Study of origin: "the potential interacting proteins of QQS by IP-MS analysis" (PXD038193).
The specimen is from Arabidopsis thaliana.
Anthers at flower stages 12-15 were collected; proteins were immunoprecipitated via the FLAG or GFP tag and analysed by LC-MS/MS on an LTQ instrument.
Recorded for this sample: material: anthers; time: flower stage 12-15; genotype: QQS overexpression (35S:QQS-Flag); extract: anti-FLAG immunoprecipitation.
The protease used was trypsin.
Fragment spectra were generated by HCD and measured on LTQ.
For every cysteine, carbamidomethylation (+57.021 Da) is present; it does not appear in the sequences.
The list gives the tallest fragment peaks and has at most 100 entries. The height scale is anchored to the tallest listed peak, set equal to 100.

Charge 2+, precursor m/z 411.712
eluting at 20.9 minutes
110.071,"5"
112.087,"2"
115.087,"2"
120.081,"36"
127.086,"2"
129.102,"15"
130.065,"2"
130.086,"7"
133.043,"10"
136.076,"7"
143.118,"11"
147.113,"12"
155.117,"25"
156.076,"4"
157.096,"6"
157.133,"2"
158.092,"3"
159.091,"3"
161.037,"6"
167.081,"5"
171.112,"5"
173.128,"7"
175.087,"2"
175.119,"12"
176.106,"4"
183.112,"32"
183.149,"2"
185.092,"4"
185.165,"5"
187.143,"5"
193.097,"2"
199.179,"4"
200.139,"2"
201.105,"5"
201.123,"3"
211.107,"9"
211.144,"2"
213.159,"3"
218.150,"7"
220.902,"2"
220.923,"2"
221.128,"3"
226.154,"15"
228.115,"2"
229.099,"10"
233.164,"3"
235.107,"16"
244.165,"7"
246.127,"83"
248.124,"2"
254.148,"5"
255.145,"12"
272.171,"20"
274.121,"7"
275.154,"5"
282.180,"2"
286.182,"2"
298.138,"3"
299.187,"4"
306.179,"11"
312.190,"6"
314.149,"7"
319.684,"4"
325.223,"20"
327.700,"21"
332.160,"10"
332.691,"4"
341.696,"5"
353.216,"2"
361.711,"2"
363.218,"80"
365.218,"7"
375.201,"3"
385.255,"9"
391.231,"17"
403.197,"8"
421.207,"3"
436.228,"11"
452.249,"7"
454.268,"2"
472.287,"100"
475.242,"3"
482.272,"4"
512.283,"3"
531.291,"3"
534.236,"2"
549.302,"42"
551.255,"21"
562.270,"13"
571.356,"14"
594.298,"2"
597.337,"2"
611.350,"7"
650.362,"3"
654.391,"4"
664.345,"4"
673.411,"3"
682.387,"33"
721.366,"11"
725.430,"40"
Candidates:
#1 CLPSFAK (prob. 80%)
#2 something unlisted (prob. 20%)
Precursor neutral mass: 821.409 Da
Marked peaks: 147.113 -> y1, 218.150 -> y2, 365.218 -> y3, 452.249 -> y4, 549.302 -> y5, 275.154 -> y5^2, 274.121 -> b2, 129.102 -> y1-H2O, 130.086 -> y1-NH3, 200.139 -> y2-H2O, 201.123 -> y2-NH3, 531.291 -> y5-H2O, 133.043 -> a1, 246.127 -> a2, 403.197 -> parent-NH3^2, 314.149 -> internal PSF-H2O, 332.160 -> internal PSF, 120.081 -> imm. F